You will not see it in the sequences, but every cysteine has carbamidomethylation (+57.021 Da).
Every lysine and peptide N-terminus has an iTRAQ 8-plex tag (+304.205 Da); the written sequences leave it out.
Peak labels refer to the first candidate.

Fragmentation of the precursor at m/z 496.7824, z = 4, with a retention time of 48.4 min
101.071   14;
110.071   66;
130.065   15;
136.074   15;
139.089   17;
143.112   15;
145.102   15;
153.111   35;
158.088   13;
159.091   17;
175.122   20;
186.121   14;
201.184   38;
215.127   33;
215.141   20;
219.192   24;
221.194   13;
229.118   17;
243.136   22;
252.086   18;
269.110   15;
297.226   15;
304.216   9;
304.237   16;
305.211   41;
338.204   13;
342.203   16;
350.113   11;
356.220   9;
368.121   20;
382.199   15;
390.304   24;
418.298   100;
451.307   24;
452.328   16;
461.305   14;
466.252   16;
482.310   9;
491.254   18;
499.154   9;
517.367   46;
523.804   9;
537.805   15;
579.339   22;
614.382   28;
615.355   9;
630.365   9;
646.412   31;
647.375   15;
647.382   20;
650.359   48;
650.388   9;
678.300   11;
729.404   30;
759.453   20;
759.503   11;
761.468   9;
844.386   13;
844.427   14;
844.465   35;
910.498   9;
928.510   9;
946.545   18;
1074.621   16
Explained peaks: 175.122 y(1); 650.359 y(5); 910.498 y(7); 461.305 b(1); 647.375 b(3); 946.545 b(5); 1074.621 b(6); 537.805 b(6)^2; 101.071 immonium Q; 136.074 immonium Y; 159.091 immonium W; 305.211 intact tag
Sequence: RGEIWQFLALQYR
Estimated probability: 90%
PTMs: only the fixed ones | Formula: C86[13C]7H142N25[15N]O22 | Theoretical neutral mass: 1983.0997 Da | Mass error: +0.4 ppm | Explained intensity: 19% | Bond coverage: 6 of 12 | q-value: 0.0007 | Protein's organism: Felis catus | Residues whose order the peaks leave open: G2-E3, I4-W5, F7-L8, A9-Y12

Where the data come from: Sample: Felis catus. The sample: time: 7 days post-infection. Proteolysis: trypsin. MS/MS acquired on TripleTOF 5600.